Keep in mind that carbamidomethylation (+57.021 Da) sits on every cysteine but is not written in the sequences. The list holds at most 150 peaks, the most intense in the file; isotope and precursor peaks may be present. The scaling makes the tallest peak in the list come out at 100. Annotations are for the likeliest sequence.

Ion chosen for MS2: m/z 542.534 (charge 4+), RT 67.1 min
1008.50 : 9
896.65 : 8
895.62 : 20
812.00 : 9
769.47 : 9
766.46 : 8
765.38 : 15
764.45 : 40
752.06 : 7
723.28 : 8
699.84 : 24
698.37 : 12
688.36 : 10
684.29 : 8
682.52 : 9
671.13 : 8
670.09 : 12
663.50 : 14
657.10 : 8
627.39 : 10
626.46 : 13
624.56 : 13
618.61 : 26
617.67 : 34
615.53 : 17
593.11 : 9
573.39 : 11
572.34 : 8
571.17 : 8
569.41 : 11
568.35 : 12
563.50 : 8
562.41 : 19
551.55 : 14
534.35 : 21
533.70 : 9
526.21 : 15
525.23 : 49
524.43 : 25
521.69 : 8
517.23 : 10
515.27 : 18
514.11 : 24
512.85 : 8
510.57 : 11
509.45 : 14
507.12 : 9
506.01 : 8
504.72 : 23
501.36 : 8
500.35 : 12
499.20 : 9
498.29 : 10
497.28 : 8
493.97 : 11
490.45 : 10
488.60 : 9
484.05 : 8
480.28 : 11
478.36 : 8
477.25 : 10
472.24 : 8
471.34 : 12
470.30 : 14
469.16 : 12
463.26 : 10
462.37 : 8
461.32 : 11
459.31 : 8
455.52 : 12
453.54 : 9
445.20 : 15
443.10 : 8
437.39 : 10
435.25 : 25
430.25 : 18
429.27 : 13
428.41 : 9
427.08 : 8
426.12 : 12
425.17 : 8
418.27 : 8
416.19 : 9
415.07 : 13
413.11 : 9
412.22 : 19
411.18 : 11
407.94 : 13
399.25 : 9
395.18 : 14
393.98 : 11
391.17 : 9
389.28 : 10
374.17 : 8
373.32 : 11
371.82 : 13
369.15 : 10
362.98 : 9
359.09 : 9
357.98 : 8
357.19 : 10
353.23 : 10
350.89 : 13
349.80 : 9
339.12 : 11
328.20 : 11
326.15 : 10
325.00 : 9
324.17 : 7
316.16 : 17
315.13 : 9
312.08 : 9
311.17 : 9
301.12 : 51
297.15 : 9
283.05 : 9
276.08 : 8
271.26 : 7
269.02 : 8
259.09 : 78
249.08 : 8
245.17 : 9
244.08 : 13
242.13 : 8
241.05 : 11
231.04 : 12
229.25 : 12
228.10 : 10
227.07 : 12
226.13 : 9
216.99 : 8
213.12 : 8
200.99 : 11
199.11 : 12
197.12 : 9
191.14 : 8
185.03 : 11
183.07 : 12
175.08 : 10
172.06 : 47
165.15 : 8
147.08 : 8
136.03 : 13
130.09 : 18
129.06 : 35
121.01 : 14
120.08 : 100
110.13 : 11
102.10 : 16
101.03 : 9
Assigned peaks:
- y_1, 147.08
- y_3, 435.25
- y_4, 534.35
- y_5, 663.50
- y_6, 764.45
- y_7, 895.62
- y_8, 1008.50
- y_9++, 562.41
- y_10++, 626.46
- y_11++, 699.84
- b_6, 698.37
- b_7, 769.47
- y_1-H2O, 129.06
- imm. F, 120.08
- y_6 iso1, 765.38
- y_7 iso1, 896.65
Candidates, best first:
1. LKLVDEAFQDLMTEVCKK [0.98]
Explained intensity: 18%
Taxon: Mus musculus
Neutral mass: 2166.107 Da

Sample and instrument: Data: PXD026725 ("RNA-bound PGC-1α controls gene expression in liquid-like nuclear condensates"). The sample comes from Mus musculus. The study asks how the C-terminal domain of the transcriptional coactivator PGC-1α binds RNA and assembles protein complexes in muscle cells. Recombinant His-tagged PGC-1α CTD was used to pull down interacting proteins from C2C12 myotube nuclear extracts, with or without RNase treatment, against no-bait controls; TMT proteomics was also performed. The protein sample was treated with trypsin for digestion. The fragment scans are low resolution (about ±0.5 m/z).